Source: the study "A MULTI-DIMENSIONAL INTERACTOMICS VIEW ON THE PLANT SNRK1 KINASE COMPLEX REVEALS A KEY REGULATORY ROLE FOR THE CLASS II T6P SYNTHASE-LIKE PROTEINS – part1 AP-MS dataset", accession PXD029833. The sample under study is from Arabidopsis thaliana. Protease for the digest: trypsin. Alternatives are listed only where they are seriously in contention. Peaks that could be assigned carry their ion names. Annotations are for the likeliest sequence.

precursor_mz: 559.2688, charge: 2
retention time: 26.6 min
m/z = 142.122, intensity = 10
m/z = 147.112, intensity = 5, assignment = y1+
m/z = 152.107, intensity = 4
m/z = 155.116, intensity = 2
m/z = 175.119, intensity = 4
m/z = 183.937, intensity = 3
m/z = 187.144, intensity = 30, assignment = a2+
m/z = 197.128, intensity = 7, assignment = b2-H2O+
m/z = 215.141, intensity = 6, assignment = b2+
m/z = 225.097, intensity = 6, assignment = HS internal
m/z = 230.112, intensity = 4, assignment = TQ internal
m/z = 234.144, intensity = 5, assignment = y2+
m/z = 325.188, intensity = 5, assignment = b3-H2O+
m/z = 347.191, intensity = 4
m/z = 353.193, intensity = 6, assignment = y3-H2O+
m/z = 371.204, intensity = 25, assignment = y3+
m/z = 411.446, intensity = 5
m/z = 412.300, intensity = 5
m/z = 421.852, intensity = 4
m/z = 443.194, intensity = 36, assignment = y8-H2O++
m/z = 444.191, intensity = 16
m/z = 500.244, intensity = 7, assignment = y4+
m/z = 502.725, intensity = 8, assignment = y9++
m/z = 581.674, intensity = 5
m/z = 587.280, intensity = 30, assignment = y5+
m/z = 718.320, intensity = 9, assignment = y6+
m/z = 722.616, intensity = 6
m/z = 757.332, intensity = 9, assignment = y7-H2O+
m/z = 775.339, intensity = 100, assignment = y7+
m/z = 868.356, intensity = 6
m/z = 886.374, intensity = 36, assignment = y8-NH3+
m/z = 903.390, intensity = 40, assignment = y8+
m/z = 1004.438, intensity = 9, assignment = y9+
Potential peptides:
- LTQGMSEHSK (99%)
Theoretical neutral mass: 1116.5234 Da | Precursor mass error: -0.3 ppm | Intensity explained: 84% | Order not fixed by the main ion series: none